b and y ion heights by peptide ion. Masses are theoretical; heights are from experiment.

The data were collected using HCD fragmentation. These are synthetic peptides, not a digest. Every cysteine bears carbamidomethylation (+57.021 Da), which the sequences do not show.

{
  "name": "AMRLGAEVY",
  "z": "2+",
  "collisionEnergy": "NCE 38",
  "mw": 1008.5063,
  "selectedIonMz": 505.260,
  "mz": [182.08, 281.15, 359.19, 472.27, 529.29, 600.33, 729.37, 807.44, 828.44],
  "int": [0.37, 0.04, 0.07, 0.01, 0.03, 0.14, 1.00, 0.02, 0.07],
  "ion": ["y1", "y2", "b3", "b4", "b5", "b6", "b7", "y7", "b8"]
}

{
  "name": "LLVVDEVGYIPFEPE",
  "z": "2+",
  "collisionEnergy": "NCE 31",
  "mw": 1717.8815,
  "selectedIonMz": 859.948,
  "mz": [148.06, 227.18, 245.11, 326.24, 425.31, 540.34, 618.28, 669.38, 731.36, 768.45, 825.47, 988.53, 1101.62],
  "int": [0.05, 0.04, 1.00, 0.04, 0.01, 0.01, 0.14, 0.05, 0.03, 0.02, 0.03, 0.05, 0.02],
  "ion": ["y1", "b2", "y2", "b3", "b4", "b5", "y5", "b6", "y6", "b7", "b8", "b9", "b10"]
}

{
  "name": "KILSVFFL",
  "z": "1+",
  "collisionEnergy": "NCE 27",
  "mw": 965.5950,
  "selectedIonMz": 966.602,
  "mz": [279.17, 355.27, 442.30, 541.37, 612.34, 688.44, 835.51, 838.51],
  "int": [0.08, 0.20, 0.21, 0.99, 0.07, 1.00, 0.95, 0.09],
  "ion": ["y2", "b3", "b4", "b5", "y5", "b6", "b7", "y7"]
}